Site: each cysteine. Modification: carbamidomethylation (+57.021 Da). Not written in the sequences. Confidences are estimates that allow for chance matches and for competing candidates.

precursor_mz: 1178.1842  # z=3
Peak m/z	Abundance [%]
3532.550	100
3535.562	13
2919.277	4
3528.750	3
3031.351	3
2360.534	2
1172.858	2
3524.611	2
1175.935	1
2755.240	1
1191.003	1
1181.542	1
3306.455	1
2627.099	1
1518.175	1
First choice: TENGVIYQTFCDMTSGGGGWTLVASVHENDMR
P(correct): 60%
Precursor neutral mass: 3531.531 Da
Fragment assignments: 3532.55 -> parent, 2919.28 -> y26

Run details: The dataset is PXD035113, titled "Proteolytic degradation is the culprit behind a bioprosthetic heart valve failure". Sample from Homo sapiens. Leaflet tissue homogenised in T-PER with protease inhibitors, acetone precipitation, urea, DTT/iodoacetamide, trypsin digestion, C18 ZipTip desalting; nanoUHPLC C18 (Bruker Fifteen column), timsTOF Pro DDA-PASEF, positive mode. Digestion: trypsin.